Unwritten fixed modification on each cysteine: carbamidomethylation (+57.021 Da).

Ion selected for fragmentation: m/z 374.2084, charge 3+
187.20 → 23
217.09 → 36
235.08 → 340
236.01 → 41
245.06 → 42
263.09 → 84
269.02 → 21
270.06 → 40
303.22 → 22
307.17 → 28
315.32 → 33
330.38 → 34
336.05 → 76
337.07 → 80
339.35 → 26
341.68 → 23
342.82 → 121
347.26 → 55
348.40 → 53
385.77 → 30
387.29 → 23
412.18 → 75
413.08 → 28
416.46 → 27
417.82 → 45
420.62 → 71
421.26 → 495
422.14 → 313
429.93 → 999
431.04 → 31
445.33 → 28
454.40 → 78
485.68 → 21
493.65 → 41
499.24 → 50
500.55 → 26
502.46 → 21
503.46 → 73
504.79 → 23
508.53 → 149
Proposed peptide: DFQTNKRIV
Est. probability: 0.99
PTMs: none
Elemental formula: C49H81N15O15
Precursor error: -0.3 ppm
Bonds covered: 2 of 8
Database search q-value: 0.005
Fragment ions:
235.08,a2
263.09,b2
387.29,y3
429.93,y7++

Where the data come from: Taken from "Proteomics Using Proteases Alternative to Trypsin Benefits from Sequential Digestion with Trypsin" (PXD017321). The biological source of the sample is Schizosaccharomyces pombe OY26. Conditions of this sample: strain: oy26; material: whole cell lysate; extract: in-gel digest with AspN. Protein digestion was performed with Asp-N. Instrument and fragmentation method: LTQ Orbitrap Elite, CID. MS2 resolution: low (0.5 m/z tolerance).